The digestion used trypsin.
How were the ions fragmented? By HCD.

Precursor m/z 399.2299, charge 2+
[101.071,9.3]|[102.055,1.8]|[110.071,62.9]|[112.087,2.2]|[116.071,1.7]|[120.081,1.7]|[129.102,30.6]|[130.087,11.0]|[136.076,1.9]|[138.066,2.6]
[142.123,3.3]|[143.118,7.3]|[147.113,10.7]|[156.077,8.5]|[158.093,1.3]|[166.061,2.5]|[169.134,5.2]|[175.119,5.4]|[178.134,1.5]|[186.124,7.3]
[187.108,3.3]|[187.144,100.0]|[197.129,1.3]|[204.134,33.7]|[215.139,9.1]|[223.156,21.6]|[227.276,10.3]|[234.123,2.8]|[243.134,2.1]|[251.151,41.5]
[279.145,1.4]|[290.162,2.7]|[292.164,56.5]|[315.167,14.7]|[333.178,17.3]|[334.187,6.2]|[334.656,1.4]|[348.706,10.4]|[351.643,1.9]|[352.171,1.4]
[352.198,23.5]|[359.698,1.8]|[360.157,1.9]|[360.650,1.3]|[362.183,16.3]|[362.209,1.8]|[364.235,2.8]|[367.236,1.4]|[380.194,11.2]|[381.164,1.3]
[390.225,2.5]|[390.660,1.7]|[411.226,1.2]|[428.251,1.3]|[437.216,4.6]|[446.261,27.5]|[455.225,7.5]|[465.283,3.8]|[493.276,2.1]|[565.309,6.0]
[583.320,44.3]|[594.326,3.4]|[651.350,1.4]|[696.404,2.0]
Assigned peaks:
m/z 187.144: a2
m/z 110.071: immonium H
m/z 292.164: y5 2+
m/z 583.320: y5
m/z 251.151: internal LH
m/z 204.134: y2
m/z 129.102: y1-H2O
m/z 446.261: y4
m/z 352.198: b3
m/z 223.156: internal LH-CO
m/z 333.178: y3
m/z 362.183: internal HLE-H2O
m/z 315.167: y3-H2O
m/z 380.194: internal HLE
m/z 130.087: y1-NH3
m/z 147.113: y1
m/z 348.706: y6 2+
m/z 215.139: b2
m/z 186.124: y2-H2O
m/z 334.187: b3-H2O
m/z 565.309: y5-H2O
m/z 437.216: internal HLEG
m/z 465.283: b4
m/z 594.326: b5
m/z 187.108: y2-NH3
m/z 364.235: internal LHL
m/z 390.225: p-H2O 2+
m/z 493.276: internal LHLE
m/z 243.134: internal LE
m/z 696.404: y6
m/z 102.055: immonium E
m/z 651.350: b6
m/z 428.251: y4-H2O
m/z 197.129: b2-H2O
Leading candidate: TLHLEGK (0.99)
Molecular formula: C35H60N10O11
Share of listed intensity explained: 86%
Bonds covered: 6 of 6
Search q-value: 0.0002
Neutral mass: 796.445 Da
Cleavage: one end was not made by the enzyme